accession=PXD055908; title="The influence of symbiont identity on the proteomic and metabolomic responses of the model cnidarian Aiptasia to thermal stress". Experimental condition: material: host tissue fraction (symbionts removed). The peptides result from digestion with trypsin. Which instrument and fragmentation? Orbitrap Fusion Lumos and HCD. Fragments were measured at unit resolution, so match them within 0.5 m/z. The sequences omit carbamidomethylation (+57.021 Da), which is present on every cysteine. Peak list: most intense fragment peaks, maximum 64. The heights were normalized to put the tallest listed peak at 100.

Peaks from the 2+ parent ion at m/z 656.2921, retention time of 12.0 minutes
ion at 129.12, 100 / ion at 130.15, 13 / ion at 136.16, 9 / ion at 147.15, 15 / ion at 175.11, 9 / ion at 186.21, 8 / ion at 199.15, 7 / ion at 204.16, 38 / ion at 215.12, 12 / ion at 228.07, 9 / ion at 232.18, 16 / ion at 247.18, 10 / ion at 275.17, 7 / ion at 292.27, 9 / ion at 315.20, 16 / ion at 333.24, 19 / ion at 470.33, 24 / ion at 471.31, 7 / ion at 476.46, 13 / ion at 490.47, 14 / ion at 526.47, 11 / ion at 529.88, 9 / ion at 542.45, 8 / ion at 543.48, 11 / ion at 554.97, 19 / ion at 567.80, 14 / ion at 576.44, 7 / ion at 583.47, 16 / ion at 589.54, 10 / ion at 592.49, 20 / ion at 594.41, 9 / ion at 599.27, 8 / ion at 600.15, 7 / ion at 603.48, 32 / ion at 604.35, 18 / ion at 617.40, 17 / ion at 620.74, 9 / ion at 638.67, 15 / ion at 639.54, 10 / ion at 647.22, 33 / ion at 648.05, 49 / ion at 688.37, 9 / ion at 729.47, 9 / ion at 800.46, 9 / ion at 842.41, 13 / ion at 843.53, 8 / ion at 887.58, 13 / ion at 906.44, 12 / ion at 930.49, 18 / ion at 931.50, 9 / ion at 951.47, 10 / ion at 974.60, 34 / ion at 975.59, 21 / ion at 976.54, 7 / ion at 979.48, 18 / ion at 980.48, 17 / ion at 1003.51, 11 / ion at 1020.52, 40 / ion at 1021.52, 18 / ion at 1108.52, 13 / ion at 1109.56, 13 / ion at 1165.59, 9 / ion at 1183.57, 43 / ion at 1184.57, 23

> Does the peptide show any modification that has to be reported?
None.

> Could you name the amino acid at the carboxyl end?
K = lysine.

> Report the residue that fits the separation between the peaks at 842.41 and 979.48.
That is a gap of 137.07, so it matches histidine (H) (residue mass 137.06).

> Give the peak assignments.
147.15: y1 +K; 204.16: y2 +G; 333.24: y3 +E; 470.33: y4 +H; 617.40: y5 +F; 906.44: y7 +CE; 1020.52: y8 +N; 1183.57: y9 +Y; 592.49: y9++; 292.27: b2 +KY; 842.41: b6; 979.48: b7 +H; 490.47: b7++; 1108.52: b8 +E; 554.97: b8++; 1165.59: b9 +G; 129.12: y1-H2O; 186.21: y2-H2O; 315.20: y3-H2O; 599.27: y5-H2O; 1003.51: y8-NH3; 275.17: b2-NH3; 951.47: a7; 583.47: b9++ or y9-H2O++; 647.22: p-H2O++; 136.16: immonium Y; 471.31: y4 iso1; 843.53: b6 iso1; 1021.52: y8 iso1; 1184.57: y9 iso1

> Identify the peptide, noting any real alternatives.
KYNCEFHEGK
Confidence: 0.99

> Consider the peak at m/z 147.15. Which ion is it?
The peak at m/z 147.15 is assigned to y1, which represents the last residue (K), charge 1+.

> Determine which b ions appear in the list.
b2, b6, b7, b8 and b9.

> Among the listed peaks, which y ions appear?
y1, y2, y3, y4, y5, y7, y8 and y9.

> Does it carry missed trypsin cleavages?
Total missed: 1 (after K1).